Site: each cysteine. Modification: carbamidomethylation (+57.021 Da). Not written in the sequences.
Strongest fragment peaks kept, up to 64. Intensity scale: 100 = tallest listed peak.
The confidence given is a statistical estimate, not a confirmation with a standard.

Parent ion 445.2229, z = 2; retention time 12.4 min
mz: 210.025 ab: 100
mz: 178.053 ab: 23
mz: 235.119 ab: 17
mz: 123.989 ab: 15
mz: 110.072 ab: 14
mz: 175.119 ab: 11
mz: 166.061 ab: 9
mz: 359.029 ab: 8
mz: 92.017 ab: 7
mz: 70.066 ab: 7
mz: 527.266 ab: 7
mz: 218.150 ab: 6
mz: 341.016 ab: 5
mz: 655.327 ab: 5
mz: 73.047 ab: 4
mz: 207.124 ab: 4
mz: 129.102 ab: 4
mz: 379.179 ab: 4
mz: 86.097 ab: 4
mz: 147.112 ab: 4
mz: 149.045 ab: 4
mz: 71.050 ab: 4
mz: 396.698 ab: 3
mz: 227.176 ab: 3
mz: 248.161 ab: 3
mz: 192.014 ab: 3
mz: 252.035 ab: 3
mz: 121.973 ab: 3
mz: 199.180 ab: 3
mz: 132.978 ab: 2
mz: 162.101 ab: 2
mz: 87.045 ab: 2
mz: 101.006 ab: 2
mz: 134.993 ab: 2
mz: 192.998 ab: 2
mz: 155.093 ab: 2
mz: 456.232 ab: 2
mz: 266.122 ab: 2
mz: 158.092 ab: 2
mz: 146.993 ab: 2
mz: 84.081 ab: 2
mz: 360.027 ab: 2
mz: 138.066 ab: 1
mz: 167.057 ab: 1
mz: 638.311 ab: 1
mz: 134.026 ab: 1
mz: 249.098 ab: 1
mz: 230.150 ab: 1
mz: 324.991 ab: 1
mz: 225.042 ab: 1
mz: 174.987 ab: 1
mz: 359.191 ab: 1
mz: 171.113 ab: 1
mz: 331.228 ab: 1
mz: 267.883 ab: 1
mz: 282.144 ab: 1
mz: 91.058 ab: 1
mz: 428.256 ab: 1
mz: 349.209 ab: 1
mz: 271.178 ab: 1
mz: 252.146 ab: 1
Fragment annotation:
175.119 y1
456.232 y4
527.266 y5
655.327 y6
396.698 y7++
235.119 b2
158.092 y1-NH3
207.124 a2
70.066 imm P
110.072 imm H
Rank 1: PHQAGSHR
P(correct): 0.99
Other candidates: none
PTMs: none
Monoisotopic mass: 888.4314 Da
Mass error: -0.2 ppm
Matched intensity: 22%
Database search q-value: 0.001
Source protein: Gamma-crystallin C (Crygc, A3RLD5)
Position in protein: 83-90
Precursor neutral mass: 888.431 Da
Order taken from the database: G5-H7

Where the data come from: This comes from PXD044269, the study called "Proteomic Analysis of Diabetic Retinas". Organism of origin: Mus musculus. Sample details: strain: C57BL/6J; material: retina; extract: global proteome (no glycan enrichment). Proteins were subjected to digestion with trypsin. Instrument = LTQ Orbitrap Velos; fragmentation = HCD.